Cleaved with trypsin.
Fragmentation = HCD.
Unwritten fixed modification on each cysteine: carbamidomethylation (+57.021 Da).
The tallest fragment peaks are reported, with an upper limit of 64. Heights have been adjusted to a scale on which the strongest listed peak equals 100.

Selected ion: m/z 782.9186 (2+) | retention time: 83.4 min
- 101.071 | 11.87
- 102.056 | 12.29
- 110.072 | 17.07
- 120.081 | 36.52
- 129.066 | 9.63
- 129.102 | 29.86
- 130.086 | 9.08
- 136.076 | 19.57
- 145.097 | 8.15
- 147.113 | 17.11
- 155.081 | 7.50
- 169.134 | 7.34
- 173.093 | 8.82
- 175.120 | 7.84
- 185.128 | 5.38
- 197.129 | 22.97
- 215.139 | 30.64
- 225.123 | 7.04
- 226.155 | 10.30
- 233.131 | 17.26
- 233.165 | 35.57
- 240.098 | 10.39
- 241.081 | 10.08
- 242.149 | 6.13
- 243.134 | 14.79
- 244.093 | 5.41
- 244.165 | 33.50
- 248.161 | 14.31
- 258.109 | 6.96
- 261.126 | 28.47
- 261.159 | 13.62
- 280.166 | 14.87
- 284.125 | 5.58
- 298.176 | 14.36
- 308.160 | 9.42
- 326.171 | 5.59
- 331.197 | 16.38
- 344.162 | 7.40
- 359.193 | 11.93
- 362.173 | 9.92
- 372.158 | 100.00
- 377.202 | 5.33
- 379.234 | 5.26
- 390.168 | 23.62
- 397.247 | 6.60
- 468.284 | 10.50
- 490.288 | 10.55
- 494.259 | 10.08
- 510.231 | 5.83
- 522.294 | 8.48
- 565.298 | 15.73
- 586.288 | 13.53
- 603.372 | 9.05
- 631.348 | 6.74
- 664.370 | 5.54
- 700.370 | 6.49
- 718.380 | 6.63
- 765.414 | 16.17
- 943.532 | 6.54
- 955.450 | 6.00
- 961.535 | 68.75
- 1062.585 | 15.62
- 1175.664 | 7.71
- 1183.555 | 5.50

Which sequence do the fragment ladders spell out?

From precursor m/z 782.9186 and charge 2+, the neutral mass comes to 1563.823 Da.

y series, C-terminal residue first, counted from water plus a proton (19.018):
y1 147.113: +128.095 = K
y2 244.165: +97.052 = P
y3 331.197: +87.032 = S
y4 494.259: +163.062 = Y
y5 565.298: +71.039 = A
y6 664.370: +99.072 = V
y7 765.414: +101.044 = T
y9 961.535: +196.121 = a gap that could be P + V
y10 1062.585: +101.050 = T
y11 1175.664: +113.079 = L/I
MH+ - last y ion: 389.17 = a gap of unknown composition

From the N-terminus, the b series, with one proton (1.007) as its origin:
b2 243.134: +242.127 = a gap that could be E + L/I, or K + N
b3 390.168: +147.034 = M(+15.99)

Combined: [242.127]M(+15.99)LT[196.121]TVAYSPK. These steps give only the mass of each gap. Any L could be I.

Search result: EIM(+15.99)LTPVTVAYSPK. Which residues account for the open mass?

- EI: calculated 242.127, observed 242.127
- PV: calculated 196.121, observed 196.121
Its calculated mass is 1563.822 Da, and the precursor gives 1563.823.

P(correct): 99%
Identified fragments: 147.113 (y1), 244.165 (y2), 331.197 (y3), 494.259 (y4), 565.298 (y5), 664.370 (y6), 765.414 (y7), 961.535 (y9), 1062.585 (y10), 1175.664 (y11), 243.134 (b2), 390.168 (b3), 129.102 (y1-H2O), 130.086 (y1-NH3), 226.155 (y2-H2O), 943.532 (y9-H2O), 225.123 (b2-H2O), 326.171 (b3-CH4SO), 372.158 (b3-H2O), 586.288 (b5-H2O), 102.056 (a1), 215.139 (a2), 362.173 (a3), 169.134 (int(PV-CO)), 197.129 (int(PV)), 233.131 (int(IM(+15.99)-CO)), 261.126 (int(IM(+15.99))), 280.166 (int(TPV-H2O)), 298.176 (int(TPV)), 397.247 (int(PVTV)), 468.284 (int(PVTVA)), 631.348 (int(PVTVAY)), 136.076 (imm(Y))